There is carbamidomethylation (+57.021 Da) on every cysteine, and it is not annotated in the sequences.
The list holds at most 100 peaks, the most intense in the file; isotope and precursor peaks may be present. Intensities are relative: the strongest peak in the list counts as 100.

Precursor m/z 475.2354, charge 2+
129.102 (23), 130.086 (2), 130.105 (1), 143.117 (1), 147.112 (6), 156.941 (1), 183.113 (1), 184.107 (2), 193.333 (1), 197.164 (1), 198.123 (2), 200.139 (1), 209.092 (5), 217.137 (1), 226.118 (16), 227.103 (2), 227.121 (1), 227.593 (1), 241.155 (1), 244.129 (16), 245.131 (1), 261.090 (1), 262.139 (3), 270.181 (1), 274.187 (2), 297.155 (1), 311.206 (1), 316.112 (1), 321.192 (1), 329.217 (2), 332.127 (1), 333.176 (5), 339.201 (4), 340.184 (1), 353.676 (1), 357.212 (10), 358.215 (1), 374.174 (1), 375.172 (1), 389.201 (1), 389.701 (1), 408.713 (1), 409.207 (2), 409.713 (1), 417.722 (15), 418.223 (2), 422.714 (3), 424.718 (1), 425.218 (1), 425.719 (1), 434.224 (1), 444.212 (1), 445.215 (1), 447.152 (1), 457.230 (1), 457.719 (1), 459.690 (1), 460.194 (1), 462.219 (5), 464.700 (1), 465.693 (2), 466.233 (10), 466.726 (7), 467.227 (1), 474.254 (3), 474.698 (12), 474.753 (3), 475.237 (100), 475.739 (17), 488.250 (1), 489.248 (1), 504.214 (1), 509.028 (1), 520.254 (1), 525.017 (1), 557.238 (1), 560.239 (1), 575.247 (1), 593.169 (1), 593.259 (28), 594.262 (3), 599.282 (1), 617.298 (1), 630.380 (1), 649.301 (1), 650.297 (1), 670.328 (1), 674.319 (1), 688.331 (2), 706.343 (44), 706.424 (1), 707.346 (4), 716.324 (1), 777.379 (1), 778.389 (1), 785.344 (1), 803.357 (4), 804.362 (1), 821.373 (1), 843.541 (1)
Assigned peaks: 129.10 is y1-H2O, 130.09 is y1-NH3, 130.11 is y1-H2O M+1, 147.11 is y1, 217.14 is internal-IM-CO, 226.12 is b2-H2O, 227.10 is b2-NH3, 227.12 is b2-H2O M+1, 244.13 is b2, 245.13 is internal-IM, 261.09 is internal-ME, 262.14 is y2, 316.11 is internal-EAD, 329.22 is a3, 332.13 is internal-MEA, 333.18 is y3, 339.20 is b3-H2O, 340.18 is b3-NH3, 353.68 is y6 2+, 357.21 is b3, 358.22 is b3 M+1, 374.17 is internal-IME, 408.71 is y7-H2O 2+, 409.21 is y7-NH3 2+, 409.71 is y7-NH3 2+ M+1, 417.72 is y7 2+, 418.22 is y7 2+ M+1, 444.21 is y4-H2O, 445.22 is y4-H2O M+1, 447.15 is internal-MEAD, 462.22 is y4, 466.23 is precursor-H2O 2+, 466.73 is precursor-NH3 2+, 467.23 is precursor-NH3 2+ M+1, 475.24 is precursor 2+, 475.74 is precursor 2+ M+1, 488.25 is b4, 575.25 is y5-H2O, 593.26 is y5, 594.26 is y5 M+1, 599.28 is b5-H2O, 617.30 is b5, 670.33 is b6-H2O, 688.33 is b6, 706.34 is y6, 707.35 is y6 M+1, 785.34 is b7-H2O, 803.36 is b7, 804.36 is b7 M+1
Best match: DKIMEADK - 99%
Mods: none
Calculated mass: 948.4586 Da
Precursor mass error: -2.5 ppm
Backbone bonds with an ion: 7 of 7
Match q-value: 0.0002
Protein match: Pre-mRNA-splicing factor ATP-dependent RNA helicase-like protein cdc28 (cdc28, Q10752)
Residues: 878-885
Organism: Schizosaccharomyces pombe
Measured neutral mass: 948.456 Da
Residues whose order the peaks leave open: none

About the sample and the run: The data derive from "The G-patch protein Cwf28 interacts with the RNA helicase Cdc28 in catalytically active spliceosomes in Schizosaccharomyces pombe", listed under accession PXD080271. Species of origin: Schizosaccharomyces pombe. Recorded for this sample: strain: h- cwf28-TAP::KanMX4; genotype: Cwf28 C-terminally TAP-tagged; material: tandem affinity purification eluate from cells; treatment: bait: Cwf28-TAP; medium: YE + 5S, 32 °C; extract: tandem affinity purification, tryptic digest. Protein digestion was performed with trypsin. Mass spectrometer LTQ Orbitrap Elite, fragmentation HCD.